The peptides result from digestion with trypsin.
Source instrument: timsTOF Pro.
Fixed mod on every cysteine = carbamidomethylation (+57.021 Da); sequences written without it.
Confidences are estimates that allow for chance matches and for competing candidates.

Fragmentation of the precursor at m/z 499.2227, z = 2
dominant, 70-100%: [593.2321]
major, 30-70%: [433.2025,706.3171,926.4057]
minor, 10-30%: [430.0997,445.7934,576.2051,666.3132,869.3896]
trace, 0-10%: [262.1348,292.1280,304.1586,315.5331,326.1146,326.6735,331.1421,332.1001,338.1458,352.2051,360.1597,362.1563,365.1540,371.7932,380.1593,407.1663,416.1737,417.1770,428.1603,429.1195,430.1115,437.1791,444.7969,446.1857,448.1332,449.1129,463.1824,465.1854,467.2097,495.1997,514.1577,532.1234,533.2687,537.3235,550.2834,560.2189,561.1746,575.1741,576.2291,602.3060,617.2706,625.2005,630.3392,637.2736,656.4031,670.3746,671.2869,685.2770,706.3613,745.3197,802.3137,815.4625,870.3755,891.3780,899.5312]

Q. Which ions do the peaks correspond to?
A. 593.2321 (y5), 706.3171 (y6), 926.4057 (y8), 433.2025 (y4), 576.2051 (y5-NH3), 332.1001 (int. CGN), 292.1280 (b3), 331.1421 (int. LCG), 416.1737 (y4-NH3)

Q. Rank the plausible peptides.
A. {"AGYLCGNDK": 0.99}

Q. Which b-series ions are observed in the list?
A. b3.